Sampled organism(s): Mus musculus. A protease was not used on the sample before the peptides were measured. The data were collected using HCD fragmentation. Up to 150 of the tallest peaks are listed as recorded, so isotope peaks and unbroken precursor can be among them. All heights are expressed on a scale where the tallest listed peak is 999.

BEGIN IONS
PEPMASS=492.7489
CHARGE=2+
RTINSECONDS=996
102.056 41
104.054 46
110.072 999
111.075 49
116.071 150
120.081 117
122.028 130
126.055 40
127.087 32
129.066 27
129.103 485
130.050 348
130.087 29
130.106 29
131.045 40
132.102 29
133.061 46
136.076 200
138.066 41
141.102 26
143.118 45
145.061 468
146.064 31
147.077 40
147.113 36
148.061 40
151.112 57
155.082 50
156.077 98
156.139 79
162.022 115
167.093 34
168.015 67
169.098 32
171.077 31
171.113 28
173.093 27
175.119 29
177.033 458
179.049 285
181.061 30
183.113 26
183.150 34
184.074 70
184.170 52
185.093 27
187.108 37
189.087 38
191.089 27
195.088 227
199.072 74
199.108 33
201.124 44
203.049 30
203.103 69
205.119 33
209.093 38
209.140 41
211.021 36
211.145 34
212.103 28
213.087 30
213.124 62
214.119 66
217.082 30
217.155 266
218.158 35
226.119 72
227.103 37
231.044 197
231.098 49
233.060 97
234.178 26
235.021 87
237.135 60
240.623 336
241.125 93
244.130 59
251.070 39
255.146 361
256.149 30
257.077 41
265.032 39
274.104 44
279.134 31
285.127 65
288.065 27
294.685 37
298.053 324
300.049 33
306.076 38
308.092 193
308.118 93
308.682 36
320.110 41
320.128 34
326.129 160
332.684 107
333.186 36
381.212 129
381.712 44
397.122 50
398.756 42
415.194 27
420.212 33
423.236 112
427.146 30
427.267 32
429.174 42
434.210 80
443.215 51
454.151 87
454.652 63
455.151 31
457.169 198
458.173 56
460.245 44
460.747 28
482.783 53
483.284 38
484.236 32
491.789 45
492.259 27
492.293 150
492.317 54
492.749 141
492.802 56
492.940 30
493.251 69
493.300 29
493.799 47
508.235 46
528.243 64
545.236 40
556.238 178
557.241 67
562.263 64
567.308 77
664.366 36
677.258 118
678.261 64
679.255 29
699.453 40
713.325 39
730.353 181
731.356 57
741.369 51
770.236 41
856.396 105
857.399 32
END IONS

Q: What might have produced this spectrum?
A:
* KDGFNPAHV - 99%

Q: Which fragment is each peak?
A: 110.07 Imm-H, 111.08 Imm-H M+1, 120.08 Imm-F, 226.12 b2-H2O, 227.10 b2-NH3, 237.14 y2-H2O, 244.13 b2, 255.15 y2, 256.15 y2 M+1, 423.24 y4, 434.21 b8²⁺, 484.24 prec-NH3²⁺, 492.75 prec²⁺, 493.25 prec²⁺ M+1, 545.24 b5-NH3, 562.26 b5, 713.33 b7-NH3, 730.35 b7, 731.36 b7 M+1, 741.37 y7, 856.40 y8, 857.40 y8 M+1

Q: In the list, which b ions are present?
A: b2, b5, b7 and b8.

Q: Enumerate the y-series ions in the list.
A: y2, y4, y7 and y8.

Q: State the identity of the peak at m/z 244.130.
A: m/z 244.130, ion b2, the first 2 residues (KD), charge 1+.